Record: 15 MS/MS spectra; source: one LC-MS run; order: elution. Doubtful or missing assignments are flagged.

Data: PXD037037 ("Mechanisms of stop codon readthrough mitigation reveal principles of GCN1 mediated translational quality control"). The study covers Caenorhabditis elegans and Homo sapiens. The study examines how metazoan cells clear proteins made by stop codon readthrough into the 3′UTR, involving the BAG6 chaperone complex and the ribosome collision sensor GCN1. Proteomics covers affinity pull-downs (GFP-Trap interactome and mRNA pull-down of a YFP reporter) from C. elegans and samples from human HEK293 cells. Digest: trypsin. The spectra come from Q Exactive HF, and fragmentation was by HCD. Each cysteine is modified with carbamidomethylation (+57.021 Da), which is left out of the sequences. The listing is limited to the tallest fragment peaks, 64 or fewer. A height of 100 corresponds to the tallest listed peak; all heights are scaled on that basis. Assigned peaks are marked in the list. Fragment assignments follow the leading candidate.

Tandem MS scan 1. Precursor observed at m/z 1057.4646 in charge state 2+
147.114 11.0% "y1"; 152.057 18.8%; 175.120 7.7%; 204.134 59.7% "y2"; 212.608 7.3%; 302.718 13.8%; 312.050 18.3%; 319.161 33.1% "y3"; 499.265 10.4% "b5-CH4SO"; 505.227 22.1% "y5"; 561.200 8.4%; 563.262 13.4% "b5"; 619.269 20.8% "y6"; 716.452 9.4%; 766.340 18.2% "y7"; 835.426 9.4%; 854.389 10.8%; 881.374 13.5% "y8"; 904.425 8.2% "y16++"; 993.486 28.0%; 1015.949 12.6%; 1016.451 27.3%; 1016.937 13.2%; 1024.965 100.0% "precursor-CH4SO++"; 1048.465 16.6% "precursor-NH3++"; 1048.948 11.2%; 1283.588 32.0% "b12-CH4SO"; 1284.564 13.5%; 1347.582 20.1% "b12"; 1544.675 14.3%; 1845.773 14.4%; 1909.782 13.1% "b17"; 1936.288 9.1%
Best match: ASM[+15.9949]TRPENLSEDFNGEDGK picked at isotope +1
Reliability: 98%
Lower-ranked matches: -
Modified residues: oxidation on M3 | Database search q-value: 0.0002

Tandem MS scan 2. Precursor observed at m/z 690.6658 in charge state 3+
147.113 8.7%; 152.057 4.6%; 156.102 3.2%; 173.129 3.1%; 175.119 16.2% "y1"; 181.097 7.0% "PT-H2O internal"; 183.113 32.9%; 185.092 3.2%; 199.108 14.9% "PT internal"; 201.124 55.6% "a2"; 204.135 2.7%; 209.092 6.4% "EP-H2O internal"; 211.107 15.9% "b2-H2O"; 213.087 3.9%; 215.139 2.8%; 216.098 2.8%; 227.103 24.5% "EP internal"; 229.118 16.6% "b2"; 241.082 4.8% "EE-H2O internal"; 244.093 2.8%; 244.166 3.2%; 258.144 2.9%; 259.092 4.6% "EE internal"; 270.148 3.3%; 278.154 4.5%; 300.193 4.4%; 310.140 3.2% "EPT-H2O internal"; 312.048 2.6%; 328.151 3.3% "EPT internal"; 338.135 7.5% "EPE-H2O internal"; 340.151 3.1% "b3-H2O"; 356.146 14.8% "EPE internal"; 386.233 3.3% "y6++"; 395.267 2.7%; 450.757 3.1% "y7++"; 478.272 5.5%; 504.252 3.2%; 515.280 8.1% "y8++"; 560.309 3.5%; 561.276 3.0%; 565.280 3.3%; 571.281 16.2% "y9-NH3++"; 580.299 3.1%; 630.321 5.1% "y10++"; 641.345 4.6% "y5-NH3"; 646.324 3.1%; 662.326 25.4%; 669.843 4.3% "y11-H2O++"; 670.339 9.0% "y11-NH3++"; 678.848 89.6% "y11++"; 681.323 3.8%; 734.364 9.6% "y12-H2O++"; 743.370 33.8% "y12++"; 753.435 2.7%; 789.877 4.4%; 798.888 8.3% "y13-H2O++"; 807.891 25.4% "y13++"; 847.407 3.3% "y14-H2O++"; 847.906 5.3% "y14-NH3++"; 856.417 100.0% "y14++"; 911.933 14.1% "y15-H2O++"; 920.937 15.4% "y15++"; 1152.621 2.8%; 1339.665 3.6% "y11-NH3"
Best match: EVEPEEPTEEELAQQRR picked at isotope +1
Reliability: 99%
Lower-ranked matches: -
Modified residues: none | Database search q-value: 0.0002

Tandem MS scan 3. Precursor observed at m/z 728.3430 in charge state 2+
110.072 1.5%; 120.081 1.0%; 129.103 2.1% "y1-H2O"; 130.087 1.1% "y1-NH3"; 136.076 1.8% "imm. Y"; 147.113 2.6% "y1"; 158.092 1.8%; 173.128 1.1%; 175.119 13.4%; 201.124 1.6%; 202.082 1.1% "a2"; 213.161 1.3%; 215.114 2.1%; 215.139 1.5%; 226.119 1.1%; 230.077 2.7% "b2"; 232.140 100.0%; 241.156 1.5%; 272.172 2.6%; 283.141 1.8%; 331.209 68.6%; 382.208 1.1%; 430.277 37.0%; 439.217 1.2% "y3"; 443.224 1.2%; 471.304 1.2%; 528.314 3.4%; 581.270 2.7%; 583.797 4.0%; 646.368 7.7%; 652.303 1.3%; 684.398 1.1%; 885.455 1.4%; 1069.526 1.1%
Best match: NDSSVEVDAVYEK picked at isotope +1
Reliability: 25%
Lower-ranked matches: -

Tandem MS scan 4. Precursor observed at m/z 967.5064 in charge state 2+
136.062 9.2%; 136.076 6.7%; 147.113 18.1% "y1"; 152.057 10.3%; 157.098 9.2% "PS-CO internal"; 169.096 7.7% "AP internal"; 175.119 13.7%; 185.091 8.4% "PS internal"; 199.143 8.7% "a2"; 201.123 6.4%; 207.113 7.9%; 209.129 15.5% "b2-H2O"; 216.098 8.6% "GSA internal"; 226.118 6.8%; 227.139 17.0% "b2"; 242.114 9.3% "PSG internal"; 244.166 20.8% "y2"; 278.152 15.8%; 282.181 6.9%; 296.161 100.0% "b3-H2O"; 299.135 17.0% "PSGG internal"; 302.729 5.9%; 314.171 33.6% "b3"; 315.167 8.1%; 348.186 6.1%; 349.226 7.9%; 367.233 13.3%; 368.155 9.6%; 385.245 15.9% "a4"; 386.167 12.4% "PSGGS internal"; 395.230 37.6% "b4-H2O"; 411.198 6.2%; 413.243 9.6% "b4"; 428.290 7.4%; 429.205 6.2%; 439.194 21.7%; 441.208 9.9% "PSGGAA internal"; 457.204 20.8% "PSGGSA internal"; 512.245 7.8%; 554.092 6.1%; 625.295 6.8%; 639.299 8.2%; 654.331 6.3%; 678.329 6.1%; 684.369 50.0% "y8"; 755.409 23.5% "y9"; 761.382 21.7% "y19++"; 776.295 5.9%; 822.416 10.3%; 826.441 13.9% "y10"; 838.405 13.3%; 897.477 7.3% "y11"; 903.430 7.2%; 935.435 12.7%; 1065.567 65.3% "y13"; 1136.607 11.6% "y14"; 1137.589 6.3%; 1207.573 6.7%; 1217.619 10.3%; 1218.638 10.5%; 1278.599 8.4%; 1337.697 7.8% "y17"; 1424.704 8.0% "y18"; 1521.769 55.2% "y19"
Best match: [+26.0157]-LSSVPSGGSAPAAAAPSGGAAPK
Reliability: 85%
Lower-ranked matches: -
Modified residues: an acetaldehyde adduct on the N-terminus | Mass error: +4.0 ppm | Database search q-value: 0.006

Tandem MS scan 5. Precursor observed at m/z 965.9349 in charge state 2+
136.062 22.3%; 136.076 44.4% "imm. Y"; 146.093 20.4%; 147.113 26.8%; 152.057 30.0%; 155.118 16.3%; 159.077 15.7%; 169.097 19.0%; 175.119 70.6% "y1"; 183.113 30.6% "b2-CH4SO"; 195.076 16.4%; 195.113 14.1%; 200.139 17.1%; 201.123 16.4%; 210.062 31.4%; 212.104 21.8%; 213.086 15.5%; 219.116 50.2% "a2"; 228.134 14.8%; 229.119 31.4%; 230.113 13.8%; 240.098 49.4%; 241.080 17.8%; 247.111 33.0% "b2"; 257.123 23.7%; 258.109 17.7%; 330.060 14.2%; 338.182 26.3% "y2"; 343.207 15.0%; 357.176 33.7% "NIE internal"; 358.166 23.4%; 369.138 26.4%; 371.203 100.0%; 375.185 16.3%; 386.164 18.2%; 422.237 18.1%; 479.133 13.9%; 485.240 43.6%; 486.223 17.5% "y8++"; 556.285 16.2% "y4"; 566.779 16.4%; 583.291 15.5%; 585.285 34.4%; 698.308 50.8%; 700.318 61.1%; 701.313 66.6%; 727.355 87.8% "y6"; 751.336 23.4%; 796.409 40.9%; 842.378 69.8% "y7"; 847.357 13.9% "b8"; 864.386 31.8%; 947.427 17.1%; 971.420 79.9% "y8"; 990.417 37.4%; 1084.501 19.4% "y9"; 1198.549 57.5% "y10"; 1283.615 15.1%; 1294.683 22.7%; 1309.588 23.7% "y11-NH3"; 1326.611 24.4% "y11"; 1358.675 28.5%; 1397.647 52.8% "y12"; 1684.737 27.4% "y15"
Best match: M[+15.9949]VGTEAQNIEN[+0.9840]GNAFYR
Reliability: 98%
Lower-ranked matches: -
Modified residues: oxidation on M1 and deamidation on N11 | Mass error: +1.3 ppm | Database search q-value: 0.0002

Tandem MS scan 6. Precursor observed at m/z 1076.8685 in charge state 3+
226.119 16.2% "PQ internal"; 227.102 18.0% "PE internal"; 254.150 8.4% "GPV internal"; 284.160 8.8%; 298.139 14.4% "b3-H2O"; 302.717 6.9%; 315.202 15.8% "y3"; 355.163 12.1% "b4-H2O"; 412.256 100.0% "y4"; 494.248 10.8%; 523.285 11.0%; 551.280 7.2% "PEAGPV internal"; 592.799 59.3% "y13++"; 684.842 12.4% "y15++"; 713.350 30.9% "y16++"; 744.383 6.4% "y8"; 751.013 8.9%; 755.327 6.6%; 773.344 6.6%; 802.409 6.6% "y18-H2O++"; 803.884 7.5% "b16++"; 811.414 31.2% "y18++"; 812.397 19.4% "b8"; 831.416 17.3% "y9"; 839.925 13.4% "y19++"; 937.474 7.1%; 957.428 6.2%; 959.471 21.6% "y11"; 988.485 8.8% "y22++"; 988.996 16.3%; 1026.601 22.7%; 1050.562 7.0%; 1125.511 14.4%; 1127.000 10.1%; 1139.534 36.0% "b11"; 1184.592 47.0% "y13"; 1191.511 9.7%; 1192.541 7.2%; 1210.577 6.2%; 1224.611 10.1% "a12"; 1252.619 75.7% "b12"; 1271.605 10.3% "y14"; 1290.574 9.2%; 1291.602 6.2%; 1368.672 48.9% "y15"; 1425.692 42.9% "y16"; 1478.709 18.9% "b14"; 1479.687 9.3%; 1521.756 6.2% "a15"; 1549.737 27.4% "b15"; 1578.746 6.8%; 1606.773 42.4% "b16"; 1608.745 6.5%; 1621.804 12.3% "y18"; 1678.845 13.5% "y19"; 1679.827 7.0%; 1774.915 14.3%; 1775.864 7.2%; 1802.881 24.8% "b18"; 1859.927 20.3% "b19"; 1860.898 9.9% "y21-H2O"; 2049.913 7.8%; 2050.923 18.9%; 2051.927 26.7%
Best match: SDIGPARDPTELPEAGPVGPSPQGASSSSAPPAK picked at isotope +1
Reliability: 90%
Lower-ranked matches: -
Modified residues: none | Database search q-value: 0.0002

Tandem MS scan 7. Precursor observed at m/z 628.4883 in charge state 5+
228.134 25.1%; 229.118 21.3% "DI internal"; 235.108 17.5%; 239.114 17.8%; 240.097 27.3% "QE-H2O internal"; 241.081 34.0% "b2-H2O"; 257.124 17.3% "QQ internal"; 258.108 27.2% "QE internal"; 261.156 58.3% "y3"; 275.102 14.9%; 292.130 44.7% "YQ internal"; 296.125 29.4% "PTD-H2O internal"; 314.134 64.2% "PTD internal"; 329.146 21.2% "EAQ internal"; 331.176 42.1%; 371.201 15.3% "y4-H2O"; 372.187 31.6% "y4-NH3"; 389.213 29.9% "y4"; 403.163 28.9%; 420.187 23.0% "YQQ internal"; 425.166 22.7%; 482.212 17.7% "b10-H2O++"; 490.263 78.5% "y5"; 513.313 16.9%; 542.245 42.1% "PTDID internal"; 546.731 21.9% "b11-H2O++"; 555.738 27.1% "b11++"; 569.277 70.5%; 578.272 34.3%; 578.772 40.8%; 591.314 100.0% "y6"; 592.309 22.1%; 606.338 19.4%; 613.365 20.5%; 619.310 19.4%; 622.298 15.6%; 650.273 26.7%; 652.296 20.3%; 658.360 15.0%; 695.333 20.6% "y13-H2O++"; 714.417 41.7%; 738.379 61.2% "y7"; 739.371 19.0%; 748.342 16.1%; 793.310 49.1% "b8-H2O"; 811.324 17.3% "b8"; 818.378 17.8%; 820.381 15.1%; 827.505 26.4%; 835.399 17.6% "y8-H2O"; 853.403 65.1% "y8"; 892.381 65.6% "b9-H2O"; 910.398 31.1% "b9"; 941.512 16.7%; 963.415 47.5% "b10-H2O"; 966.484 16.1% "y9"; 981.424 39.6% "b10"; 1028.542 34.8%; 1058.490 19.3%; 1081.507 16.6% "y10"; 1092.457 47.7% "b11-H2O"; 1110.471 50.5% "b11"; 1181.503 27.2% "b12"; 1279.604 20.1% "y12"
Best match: EETGAHADVAEAQEYQQPTDIDFTTQGGK picked at isotope +2
Reliability: 98%
Lower-ranked matches: -
Modified residues: none | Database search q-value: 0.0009

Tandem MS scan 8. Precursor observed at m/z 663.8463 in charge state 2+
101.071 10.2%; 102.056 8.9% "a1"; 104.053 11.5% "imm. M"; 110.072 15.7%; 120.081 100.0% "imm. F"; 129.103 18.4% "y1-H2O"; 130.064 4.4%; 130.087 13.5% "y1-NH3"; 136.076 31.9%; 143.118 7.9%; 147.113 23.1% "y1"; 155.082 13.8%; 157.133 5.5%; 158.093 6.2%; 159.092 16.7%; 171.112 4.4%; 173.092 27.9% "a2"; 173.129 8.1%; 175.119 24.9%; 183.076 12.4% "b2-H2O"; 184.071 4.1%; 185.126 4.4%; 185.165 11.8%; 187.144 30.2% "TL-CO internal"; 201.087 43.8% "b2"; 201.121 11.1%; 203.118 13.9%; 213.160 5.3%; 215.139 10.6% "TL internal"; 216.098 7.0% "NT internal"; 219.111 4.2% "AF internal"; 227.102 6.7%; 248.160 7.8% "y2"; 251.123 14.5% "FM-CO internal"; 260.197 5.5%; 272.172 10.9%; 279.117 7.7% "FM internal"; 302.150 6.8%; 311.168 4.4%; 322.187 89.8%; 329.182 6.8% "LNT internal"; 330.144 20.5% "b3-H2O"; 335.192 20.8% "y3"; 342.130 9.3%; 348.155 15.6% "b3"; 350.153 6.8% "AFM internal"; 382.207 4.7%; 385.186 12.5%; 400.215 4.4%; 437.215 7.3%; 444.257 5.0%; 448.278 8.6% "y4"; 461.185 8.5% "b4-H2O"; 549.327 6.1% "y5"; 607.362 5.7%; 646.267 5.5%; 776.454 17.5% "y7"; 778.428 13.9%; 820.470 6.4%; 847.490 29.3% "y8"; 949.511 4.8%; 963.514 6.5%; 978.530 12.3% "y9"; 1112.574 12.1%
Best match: EAFMALNTLSTK picked at isotope +1
Reliability: 99%
Lower-ranked matches: -
Modified residues: none | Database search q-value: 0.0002

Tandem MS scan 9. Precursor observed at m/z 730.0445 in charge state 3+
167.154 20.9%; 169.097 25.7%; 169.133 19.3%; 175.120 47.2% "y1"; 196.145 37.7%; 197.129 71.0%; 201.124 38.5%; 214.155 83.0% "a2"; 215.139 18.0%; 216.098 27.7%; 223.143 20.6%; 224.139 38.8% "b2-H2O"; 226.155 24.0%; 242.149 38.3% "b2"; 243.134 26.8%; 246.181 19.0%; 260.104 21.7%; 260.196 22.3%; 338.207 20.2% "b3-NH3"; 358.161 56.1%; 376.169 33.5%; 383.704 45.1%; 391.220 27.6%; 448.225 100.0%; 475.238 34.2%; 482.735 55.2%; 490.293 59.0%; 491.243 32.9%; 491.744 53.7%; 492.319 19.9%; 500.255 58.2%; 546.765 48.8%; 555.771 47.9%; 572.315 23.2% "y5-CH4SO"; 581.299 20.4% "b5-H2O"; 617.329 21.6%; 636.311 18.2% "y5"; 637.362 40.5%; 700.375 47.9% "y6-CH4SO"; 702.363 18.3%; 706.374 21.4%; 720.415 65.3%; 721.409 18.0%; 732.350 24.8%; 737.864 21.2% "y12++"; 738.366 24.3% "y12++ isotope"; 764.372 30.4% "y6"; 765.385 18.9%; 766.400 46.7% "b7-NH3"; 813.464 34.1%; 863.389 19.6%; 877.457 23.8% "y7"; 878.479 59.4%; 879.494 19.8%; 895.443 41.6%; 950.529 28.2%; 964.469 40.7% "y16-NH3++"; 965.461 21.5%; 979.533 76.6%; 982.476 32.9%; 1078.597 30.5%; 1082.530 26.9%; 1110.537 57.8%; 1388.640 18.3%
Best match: QLLEDIAFNQHIQSM[+15.9949]QVR picked at isotope +2
Reliability: 90%
Lower-ranked matches: -
Modified residues: oxidation on M15 | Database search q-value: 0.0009

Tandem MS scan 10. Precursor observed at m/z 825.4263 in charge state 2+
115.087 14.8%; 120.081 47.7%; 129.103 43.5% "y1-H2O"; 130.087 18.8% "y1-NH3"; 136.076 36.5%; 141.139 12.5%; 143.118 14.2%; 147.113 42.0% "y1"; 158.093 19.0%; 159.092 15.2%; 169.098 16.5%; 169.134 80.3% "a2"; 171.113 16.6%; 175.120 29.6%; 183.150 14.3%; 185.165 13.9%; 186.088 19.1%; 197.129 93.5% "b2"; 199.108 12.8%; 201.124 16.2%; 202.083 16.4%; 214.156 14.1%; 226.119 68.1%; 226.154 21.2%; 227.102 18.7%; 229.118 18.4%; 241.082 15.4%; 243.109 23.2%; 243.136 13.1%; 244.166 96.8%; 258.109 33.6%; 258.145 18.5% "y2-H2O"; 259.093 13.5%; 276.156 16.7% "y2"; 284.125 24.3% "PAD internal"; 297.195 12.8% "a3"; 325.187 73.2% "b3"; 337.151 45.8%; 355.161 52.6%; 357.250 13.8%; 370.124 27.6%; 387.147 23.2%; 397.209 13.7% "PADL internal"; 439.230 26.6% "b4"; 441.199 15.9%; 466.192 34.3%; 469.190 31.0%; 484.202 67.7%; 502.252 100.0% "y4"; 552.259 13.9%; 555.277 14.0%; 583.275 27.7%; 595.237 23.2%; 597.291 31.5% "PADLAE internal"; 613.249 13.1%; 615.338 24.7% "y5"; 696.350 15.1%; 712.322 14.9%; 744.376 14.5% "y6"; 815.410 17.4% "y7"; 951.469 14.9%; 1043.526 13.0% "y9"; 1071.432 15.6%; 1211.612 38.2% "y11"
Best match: [+26.0157]-VAQNPADLAELPEEK
Reliability: 90%
Lower-ranked matches: -
Modified residues: an acetaldehyde adduct on the N-terminus | Mass error: +4.4 ppm | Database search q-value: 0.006

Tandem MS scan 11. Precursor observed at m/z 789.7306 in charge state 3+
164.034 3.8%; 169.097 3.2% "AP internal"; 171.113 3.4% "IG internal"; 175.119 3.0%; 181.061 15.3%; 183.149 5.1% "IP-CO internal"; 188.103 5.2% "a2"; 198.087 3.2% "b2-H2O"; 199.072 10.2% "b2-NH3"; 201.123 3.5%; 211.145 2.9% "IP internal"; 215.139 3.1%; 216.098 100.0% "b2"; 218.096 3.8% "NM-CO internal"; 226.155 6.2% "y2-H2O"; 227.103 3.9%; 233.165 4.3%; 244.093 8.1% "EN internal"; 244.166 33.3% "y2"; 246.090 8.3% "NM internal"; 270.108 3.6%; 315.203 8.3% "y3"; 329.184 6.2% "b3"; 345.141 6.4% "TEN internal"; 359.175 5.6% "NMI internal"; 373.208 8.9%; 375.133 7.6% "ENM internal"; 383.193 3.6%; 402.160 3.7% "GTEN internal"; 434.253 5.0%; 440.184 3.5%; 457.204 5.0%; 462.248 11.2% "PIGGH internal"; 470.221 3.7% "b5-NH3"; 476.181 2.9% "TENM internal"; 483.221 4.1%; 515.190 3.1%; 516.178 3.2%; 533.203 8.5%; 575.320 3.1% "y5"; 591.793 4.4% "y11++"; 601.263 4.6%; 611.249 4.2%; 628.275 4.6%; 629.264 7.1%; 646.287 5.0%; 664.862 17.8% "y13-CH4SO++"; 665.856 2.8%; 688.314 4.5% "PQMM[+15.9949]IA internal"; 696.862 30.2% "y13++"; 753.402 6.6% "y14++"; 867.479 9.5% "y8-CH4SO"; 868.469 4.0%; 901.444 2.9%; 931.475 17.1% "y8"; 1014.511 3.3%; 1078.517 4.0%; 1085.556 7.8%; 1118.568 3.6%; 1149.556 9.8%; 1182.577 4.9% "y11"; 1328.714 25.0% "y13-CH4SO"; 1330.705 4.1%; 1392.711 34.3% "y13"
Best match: SQIGTENMIPIGGHPQMM[+15.9949]IAPK picked at isotope +1
Reliability: 80%
Lower-ranked matches: SQIGTENMIPIGGHPQM[+15.9949]MIAPK picked at isotope +1 - 10%

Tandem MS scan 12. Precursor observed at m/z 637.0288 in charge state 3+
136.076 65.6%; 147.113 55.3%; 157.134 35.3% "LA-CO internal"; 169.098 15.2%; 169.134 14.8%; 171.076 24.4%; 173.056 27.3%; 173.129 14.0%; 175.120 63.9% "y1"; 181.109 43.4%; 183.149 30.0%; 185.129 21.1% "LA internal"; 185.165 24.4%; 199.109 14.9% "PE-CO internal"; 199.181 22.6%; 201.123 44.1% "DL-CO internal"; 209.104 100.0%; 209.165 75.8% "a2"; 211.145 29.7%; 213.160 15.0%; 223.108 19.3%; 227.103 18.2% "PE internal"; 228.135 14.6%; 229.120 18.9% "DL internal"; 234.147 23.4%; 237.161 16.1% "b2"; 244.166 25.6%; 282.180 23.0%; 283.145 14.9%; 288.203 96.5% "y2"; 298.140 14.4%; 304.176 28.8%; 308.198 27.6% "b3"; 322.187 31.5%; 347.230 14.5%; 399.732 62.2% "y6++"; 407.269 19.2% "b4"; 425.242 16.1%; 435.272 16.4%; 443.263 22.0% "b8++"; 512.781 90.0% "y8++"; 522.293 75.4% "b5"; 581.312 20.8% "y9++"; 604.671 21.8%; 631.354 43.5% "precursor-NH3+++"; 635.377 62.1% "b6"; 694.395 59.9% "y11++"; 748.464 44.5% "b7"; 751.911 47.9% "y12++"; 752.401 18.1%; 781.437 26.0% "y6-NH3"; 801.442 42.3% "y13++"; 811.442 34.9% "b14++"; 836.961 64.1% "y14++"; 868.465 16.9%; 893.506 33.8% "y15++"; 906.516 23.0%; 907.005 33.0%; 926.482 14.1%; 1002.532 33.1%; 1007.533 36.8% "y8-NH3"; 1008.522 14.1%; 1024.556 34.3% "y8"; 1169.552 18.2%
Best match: [+26.0157]-PLAVDLLHPEPQREIR
Reliability: 90%
Lower-ranked matches: -
Modified residues: an acetaldehyde adduct on the N-terminus | Mass error: +3.4 ppm | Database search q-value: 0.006

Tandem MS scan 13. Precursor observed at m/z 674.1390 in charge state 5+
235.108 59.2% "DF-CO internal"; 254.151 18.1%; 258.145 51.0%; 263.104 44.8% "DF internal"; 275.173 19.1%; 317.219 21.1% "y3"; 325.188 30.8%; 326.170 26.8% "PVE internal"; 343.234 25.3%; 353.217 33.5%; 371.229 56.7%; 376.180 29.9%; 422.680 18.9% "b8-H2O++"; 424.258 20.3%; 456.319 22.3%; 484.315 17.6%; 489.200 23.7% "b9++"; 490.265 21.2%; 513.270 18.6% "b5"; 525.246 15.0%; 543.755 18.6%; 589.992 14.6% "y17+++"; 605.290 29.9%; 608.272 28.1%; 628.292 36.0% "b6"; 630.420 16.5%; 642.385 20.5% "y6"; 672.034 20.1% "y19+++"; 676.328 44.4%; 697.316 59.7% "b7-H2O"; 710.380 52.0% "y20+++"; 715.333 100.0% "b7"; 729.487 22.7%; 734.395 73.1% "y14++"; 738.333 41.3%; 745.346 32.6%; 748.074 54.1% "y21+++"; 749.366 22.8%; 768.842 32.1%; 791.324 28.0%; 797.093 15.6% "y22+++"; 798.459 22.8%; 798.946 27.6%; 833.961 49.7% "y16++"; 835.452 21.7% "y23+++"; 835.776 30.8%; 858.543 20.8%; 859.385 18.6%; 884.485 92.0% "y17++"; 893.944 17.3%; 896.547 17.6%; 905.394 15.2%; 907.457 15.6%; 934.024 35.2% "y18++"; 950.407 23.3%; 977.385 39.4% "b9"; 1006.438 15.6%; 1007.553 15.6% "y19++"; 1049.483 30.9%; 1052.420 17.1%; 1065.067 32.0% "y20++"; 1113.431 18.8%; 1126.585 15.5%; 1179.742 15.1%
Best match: KPTADDSM[+15.9949]DFLDFVTAKPDRSEVAAPVEVAK picked at isotope +1
Reliability: 90%
Lower-ranked matches: -
Modified residues: oxidation on M8 | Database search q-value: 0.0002

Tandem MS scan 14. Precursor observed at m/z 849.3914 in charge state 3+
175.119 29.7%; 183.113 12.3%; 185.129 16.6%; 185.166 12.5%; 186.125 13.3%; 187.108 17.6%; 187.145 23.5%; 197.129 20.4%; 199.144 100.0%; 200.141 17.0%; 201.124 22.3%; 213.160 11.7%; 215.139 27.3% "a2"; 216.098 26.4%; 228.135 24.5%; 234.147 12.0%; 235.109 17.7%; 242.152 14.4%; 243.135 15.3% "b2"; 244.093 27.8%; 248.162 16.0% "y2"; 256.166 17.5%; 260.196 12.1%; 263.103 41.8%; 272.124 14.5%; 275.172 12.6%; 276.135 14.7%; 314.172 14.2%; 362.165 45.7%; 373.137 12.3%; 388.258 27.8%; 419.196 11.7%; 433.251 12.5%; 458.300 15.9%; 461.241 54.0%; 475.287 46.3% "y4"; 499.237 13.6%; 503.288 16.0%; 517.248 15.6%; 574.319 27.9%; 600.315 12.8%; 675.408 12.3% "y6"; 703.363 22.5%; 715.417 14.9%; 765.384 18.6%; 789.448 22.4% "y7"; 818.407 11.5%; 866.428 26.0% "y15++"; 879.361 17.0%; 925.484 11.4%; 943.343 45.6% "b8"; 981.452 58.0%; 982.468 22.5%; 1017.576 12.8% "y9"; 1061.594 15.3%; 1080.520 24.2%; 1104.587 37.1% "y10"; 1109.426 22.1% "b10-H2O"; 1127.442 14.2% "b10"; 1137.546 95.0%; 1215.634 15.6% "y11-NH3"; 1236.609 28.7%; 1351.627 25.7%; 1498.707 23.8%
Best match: IEM[+15.9949]DDHGEPSWQSDLNTVLNTK picked at isotope +1
Reliability: 85%
Lower-ranked matches: -
Modified residues: oxidation on M3 | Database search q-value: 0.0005

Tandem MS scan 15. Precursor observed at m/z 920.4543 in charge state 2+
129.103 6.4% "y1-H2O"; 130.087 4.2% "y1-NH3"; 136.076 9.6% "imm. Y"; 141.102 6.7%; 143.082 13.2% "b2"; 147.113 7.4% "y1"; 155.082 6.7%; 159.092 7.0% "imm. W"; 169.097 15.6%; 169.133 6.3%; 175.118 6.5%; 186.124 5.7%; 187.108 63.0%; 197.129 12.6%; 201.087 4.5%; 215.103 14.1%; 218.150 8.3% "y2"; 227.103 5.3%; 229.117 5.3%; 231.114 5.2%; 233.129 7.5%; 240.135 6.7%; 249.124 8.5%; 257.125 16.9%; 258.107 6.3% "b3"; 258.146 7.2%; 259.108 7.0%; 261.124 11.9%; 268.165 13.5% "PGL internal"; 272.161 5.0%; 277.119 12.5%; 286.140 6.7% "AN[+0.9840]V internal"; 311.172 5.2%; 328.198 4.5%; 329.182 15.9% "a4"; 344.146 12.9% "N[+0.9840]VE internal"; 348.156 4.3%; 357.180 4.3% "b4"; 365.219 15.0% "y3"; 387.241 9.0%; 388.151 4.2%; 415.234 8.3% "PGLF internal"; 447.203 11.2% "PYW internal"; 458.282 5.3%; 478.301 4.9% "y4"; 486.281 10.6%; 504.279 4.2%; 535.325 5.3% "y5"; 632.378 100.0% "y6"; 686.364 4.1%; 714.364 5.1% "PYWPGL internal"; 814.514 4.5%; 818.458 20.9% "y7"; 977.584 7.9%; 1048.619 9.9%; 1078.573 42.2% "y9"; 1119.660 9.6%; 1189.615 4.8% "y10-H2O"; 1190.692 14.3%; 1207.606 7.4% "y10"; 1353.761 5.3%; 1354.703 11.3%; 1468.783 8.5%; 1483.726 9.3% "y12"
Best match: AAN[+0.9840]VEFEPYWPGLFAK
Reliability: 90%
Lower-ranked matches: -
Modified residues: deamidation on N3 | Mass error: +3.3 ppm | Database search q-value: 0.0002